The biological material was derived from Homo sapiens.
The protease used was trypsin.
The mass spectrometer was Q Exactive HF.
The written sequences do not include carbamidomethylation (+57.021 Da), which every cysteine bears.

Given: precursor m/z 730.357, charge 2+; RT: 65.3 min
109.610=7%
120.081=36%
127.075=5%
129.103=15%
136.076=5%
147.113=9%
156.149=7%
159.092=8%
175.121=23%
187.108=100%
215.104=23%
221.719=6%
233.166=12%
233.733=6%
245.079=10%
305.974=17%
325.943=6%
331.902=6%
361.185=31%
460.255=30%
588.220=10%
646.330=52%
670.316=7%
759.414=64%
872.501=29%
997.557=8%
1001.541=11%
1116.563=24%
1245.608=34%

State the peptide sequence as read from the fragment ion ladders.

With a charge of 2+, the precursor at m/z 730.357 amounts to 1458.699 Da as a neutral molecule.

The y series is read from the C-terminus and starts from water plus a proton (19.018):
y1 175.121: +156.103 = R
y 361.185: +186.064 = a mass that would fit W, or A + D, or E + G
y 460.255: +99.070 = V
y 646.330: +186.075 = W
y 759.414: +113.084 = L/I
y 872.501: +113.087 = L/I
y 1001.541: +129.040 = E
y 1116.563: +115.022 = D
y 1245.608: +129.045 = E
Gap between the last y ion and the whole peptide (MH+): 214.10 = a mass that would fit D + V

Start at 1.007 (a proton) and follow the b series from the N-terminus:
b2 215.104: +214.097 = a mass that would fit D + V
b 588.220: +373.116 = an unassigned stretch

From these steps alone: (214.097 Da)EDELLWV(186.064 Da)R. Mass does not tell L from I, so L stands for either.

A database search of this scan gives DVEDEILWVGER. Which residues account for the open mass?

214.097 = DV (calculated 214.095)
186.064 = GE (calculated 186.064)
Calculated mass 1458.699 Da; observed 1458.699 Da.

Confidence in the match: confident, 99%
Identified fragments:
ion	m/z
imm. W	159.092
y1	175.121
a2	187.108
b2	215.104
ED internal	245.079
y3	361.185
y4	460.255
b5	588.220
y5	646.330
y6	759.414
y7	872.501
y8	1001.541
y9	1116.563
y10	1245.608